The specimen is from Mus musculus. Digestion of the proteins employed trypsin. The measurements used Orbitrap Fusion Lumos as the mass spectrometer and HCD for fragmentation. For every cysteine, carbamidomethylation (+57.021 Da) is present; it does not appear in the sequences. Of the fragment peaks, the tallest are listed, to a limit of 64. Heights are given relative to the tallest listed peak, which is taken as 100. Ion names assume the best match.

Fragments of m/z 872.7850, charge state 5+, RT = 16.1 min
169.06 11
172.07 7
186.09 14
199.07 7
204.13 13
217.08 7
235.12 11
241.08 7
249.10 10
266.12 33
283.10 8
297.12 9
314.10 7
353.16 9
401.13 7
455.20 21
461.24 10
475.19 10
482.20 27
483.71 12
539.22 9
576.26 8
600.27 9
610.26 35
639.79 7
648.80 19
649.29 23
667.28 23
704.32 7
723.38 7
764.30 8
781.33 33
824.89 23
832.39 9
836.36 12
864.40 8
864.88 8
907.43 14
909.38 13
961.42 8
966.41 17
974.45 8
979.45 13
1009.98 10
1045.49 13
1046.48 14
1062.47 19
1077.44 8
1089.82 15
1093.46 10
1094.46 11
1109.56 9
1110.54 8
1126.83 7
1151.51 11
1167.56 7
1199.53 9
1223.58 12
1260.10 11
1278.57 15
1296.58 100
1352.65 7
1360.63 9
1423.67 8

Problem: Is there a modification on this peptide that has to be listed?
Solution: No.

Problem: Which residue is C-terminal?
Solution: Lysine, written K.

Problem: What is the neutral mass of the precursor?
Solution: 4358.889 Da = 5 × (m/z − 1.00728).

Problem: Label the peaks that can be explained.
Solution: 172.07 [internal GN] | 186.09 [internal QG] | 199.07 [internal SE-H2O] | 204.13 [y2+] | 217.08 [internal SE] | 235.12 [internal PH] | 249.10 [b2-NH3+] | 266.12 [b2+] | 297.12 [b5-NH3++] | 353.16 [b3+] | 455.20 [b8++] | 461.24 [y4+] | 475.19 [b9-NH3++] | 482.20 [b4+] | 483.71 [b9++] | 539.22 [b10-NH3++] | 576.26 [y5+] | 600.27 [y10++] | 610.26 [b5+] | 639.79 [y11-H2O++] | 648.80 [y11++] | 649.29 [y11++ 13C] | 667.28 [b6+] | 704.32 [y6+] | 764.30 [b7-NH3+] | 781.33 [b7+] | 832.39 [y7+] | 909.38 [b8+] | 961.42 [y8+] | 966.41 [b9+] | 1009.98 [y18++] | 1045.49 [y19++] | 1046.48 [y29+++] | 1062.47 [y9+] | 1077.44 [b10-NH3+] | 1094.46 [b10+] | 1109.56 [y20++] | 1199.53 [y10+] | 1260.10 [y23++] | 1278.57 [y11-H2O+] | 1296.58 [y11+]

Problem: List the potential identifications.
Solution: HQSEQGNQGQESDSEAEGEDKAAGSKEHIPHTEQQDQEGK (99%)

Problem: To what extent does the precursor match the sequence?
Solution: Calc. m/z 872.7829, error +2.4 ppm.